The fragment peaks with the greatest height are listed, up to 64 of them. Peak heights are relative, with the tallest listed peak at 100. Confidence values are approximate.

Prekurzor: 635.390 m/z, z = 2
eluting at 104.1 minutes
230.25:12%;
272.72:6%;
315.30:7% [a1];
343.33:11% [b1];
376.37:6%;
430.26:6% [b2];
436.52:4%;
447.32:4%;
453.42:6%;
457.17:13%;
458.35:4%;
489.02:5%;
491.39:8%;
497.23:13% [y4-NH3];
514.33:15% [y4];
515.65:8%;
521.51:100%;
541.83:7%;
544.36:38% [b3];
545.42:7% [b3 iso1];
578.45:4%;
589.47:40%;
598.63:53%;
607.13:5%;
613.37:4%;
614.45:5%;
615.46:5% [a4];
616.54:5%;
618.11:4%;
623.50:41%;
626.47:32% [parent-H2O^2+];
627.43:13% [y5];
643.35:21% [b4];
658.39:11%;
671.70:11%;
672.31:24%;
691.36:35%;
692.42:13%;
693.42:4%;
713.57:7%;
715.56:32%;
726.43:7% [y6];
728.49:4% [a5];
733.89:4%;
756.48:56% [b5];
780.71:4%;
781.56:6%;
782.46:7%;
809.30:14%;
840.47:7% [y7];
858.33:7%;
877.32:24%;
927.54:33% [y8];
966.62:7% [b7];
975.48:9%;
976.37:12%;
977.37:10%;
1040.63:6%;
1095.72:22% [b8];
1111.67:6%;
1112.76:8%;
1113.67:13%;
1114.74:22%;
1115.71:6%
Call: [+229.1629]-LSNVLPIER
Confidence: 0.99
Modifications: a TMT 6/10/11-plex tag on the N-terminus
Calculated monoisotopic mass: 1268.7655 Da
Matched intensity: 32%
Bond coverage: 7 of 8
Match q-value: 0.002
Taxon: Paratrimastix pyriformis
Residues the ladder does not order: P6-I7

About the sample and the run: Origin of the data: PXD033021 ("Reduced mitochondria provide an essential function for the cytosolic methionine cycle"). Species sampled: Paratrimastix pyriformis. The sample: material: cells; tmt channels: differential centrifugation subcellular fractions (LOPIT). Enzyme used for proteolysis: trypsin. Acquired on Orbitrap Fusion with CID. Fragment tolerance: 0.5 m/z.